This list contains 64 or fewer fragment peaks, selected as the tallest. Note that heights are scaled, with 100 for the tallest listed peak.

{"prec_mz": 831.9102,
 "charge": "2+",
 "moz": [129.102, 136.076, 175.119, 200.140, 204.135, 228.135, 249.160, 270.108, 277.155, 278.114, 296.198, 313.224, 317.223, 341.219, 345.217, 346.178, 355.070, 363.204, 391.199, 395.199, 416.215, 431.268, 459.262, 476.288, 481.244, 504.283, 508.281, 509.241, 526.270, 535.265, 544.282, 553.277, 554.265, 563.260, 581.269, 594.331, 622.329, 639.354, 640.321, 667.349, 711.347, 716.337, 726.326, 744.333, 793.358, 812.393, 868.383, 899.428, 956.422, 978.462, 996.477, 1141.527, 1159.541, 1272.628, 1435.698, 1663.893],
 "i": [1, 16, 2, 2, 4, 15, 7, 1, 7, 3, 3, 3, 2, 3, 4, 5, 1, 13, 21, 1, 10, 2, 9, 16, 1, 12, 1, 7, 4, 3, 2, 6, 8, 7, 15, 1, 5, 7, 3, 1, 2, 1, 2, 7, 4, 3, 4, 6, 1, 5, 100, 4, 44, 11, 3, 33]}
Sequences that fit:
#1 GGIYLYPSTASHPDGK (confidence 0.99)
Modified residues: none; Molecular formula: C75H111N19O24; Theoretical neutral mass: 1661.8049 Da; Intensity explained: 72%; Backbone bonds with an ion: 10 of 15; Measured neutral mass: 1661.806 Da
Assigned peaks:
y1-H2O: 129.102
imm. Y: 136.076
a3: 200.140
y2: 204.135
b3: 228.135
IY-CO internal: 249.160
PDG internal: 270.108
IY internal: 277.155
a4: 363.204
b4: 391.199
y4: 416.215
a5: 476.288
b5: 504.283
y5-H2O: 535.265
y5: 553.277
PSTASH internal: 581.269
a6: 639.354
b6: 667.349
y7: 711.347
y8: 812.393
y9: 899.428
y10-H2O: 978.462
y10: 996.477
y11-H2O: 1141.527
y11: 1159.541
y12: 1272.628
y13: 1435.698

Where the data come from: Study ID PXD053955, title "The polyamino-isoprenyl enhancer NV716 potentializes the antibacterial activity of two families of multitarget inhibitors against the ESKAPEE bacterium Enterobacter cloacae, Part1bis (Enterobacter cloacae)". The biological material was derived from Enterobacter cloacae. The sample: strain: ATCC 23355; material: cell lysate; extract: streptavidin enrichment of click-labelled proteins. Proteins were cut into peptides with trypsin. The mass spectrometer used for acquisition was Q Exactive Plus. The software merged each recognised isotope cluster into one peak at charge 1.